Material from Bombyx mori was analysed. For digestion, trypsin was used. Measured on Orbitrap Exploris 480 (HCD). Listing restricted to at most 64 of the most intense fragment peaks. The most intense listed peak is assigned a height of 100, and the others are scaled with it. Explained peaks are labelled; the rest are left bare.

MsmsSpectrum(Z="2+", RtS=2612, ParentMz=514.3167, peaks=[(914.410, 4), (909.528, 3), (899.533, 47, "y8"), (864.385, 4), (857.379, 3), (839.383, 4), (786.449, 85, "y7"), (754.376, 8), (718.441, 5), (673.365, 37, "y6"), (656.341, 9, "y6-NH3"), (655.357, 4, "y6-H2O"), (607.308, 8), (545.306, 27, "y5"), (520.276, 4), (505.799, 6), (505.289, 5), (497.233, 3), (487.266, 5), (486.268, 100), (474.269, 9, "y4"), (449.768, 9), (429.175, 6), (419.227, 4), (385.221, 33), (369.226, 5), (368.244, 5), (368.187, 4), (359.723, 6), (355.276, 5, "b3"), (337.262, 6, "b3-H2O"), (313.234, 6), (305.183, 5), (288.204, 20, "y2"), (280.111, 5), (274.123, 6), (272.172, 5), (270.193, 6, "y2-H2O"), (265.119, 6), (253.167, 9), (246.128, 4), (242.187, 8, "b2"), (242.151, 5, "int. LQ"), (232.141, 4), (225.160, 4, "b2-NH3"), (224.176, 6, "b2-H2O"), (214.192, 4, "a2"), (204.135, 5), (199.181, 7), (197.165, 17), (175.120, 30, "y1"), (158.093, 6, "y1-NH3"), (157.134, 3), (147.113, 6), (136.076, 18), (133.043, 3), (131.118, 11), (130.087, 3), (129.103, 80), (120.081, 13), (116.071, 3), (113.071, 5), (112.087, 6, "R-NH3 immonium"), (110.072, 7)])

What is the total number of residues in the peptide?
9 residues in total.

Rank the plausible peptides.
{"KLLQAGELR": "almost certain"}